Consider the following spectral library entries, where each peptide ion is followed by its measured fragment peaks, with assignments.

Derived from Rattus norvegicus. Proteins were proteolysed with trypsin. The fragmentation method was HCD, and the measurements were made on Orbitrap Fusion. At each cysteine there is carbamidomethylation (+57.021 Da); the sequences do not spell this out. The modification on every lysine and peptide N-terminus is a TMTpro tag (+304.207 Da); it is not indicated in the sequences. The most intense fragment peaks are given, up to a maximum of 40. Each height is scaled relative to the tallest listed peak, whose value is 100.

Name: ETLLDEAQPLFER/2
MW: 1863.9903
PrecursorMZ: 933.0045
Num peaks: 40
120.081 36 immonium F
136.076 35
158.093 18 y_1-NH3
175.119 93 y_1
211.144 38
212.103 26
230.171 37
233.180 17
248.194 23
275.103 22
277.119 21
305.214 69 whole tag
348.257 39
358.213 23 PLF internal
434.258 71 b_1
451.320 69
491.280 38
522.358 18
535.305 27 b_2
620.394 20 a_3
644.340 26 y_5-NH3
645.343 35
648.389 45 b_3
661.366 30 y_5
721.175 20
860.463 36 y_7
861.469 51
876.500 22 b_5
877.502 30
989.504 63 y_8
990.508 100
1006.546 20
1105.532 28
1432.748 43
1687.840 23
1704.857 23
1705.864 53
1708.877 19
1709.880 22
1710.880 56
Probability: 0.99

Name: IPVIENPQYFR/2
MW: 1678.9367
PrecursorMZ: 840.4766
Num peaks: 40
120.081 7 immonium F
136.076 6 immonium Y
158.093 5 y_1-NH3
169.134 13 PV-CO internal
175.119 21 y_1
197.129 12 PV internal
226.119 23 PQ internal
230.170 16
248.194 8
304.230 13
305.215 75 whole tag
310.213 6 PVI internal
322.188 5 y_2
340.162 6 NPQ internal
348.257 5
388.288 5
389.182 13 PQY internal
390.304 95 a_1
392.246 5
418.299 100 b_1
428.262 19
439.256 9 PVIE internal
451.320 10
468.224 6 y_3-NH3
475.320 6
553.298 8 PVIEN internal
614.419 9 b_3
693.336 15 y_5-NH3
710.363 21 y_5
807.380 12 y_6-NH3
824.406 37 y_6
953.448 6 y_7
1066.532 7 y_8
1245.624 5 y_10-NH3
1262.652 76 y_10
1505.790 7
1519.816 8
1521.818 15
1522.821 23
1523.819 38
Probability: 0.99

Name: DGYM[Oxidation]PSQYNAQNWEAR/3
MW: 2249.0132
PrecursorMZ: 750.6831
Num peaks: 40
136.076 54 immonium Y
158.092 21 y_1-NH3
159.092 36 immonium W
175.119 69 y_1
181.097 12
212.405 42
212.413 16
229.130 13 y_2-NH3
230.170 16
246.156 100 y_2
285.670 13
305.214 11 whole tag
339.202 15
375.198 12 y_3
396.714 80
420.242 27 b_1
440.230 32
454.227 46
477.262 18 b_2
518.257 22
522.309 11
561.278 12 y_4
635.394 24
640.325 14 b_3
656.812 14
675.321 17 y_5
692.328 11
729.345 15 precursor-CH4SO(3+)
729.680 48
756.359 19
803.380 15 y_6
813.380 21
874.416 21 y_7
883.896 18
988.460 29 y_8
1151.524 22 y_9
1262.558 14 b_8
1279.581 36 y_10
1463.664 52 y_12
1464.668 54 y_12 M+1
Probability: 0.90

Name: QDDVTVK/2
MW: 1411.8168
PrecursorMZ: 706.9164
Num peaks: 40
173.150 4
212.706 5
212.713 18
212.738 5
212.742 7
212.747 6
230.170 34
232.177 9
233.180 14
305.215 20 whole tag
322.241 4
388.288 7
405.278 10 a_1
413.167 4
433.273 25 b_1
451.320 85 y_1
548.300 34 b_2
550.389 30 y_2
565.327 4
651.437 36 y_3
663.327 100 b_3
734.401 7 a_4
750.505 27 y_4
762.396 40 b_4
819.418 9
845.433 22 b_5-H2O
863.444 26 b_5
865.534 12 y_5
934.516 5 a_6
944.502 14 b_6-H2O
962.510 15 b_6
980.559 6 y_6
1183.661 3
1238.682 4
1240.683 6
1251.686 6
1252.688 13
1255.702 8
1256.700 12
1257.706 17
Probability: 0.99

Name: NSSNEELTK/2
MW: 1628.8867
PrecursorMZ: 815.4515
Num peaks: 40
138.055 10
144.066 9
147.077 6
175.119 15
186.076 10
204.087 6
212.618 56
230.171 25
233.181 6
248.194 6
266.150 7
304.230 5
305.215 34 whole tag
315.167 14
322.241 9
376.288 32
388.288 9
395.193 10
404.283 61
412.219 100
419.257 23 b_1
451.320 31 y_1
506.290 14 b_2
552.368 24 y_2
621.288 12
658.701 5
665.452 17 y_3
707.364 11 b_4
794.494 6 y_4
808.413 6 a_5
836.406 14 b_5
965.451 27 b_6
1039.537 7
1078.533 13 b_7
1179.578 6 b_8
1457.753 10
1468.756 6
1469.754 12
1473.771 8
1474.772 10
Probability: 0.99